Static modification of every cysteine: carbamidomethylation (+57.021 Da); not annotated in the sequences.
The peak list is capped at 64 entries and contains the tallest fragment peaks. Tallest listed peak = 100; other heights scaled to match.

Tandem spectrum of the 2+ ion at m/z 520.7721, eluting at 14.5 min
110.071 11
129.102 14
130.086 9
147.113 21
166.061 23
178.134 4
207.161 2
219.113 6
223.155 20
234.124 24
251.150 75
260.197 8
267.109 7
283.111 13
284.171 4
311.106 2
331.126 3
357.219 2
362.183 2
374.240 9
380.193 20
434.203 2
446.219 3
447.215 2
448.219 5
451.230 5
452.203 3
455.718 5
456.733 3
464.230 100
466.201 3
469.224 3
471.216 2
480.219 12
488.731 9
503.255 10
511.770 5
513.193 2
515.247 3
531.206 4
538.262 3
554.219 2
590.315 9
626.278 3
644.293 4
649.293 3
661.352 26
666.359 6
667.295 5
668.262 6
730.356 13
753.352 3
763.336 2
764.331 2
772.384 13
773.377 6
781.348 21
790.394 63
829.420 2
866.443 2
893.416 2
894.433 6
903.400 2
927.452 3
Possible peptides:
1. LHEASENLK: very strong
Modifications: none; Formula: C44H73N13O16; Precursor error: -0.2 ppm; Intensity explained: 70%; Bond coverage: 8 of 8; Neutral mass: 1039.530 Da; Stretches of unproven order: none
Fragment annotation:
147.113: y1
260.197: y2
374.240: y3
590.315: y5
661.352: y6
790.394: y7
927.452: y8
464.230: y8++
251.150: b2
380.193: b3
451.230: b4
538.262: b5
781.348: b7
894.433: b8
129.102: y1-H2O
130.086: y1-NH3
772.384: y7-H2O
455.718: y8-NH3++
362.183: b3-H2O
649.293: b6-H2O
763.336: b7-H2O
223.155: a2
753.352: a7
866.443: a8
511.770: p-H2O++
267.109: internal HE
331.126: internal SEN
110.071: imm H

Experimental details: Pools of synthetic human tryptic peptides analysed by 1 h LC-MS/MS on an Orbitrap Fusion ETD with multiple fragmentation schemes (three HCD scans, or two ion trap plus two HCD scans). Sample details: run type: standard. Fragment ions were generated by HCD. Material: synthetic peptides.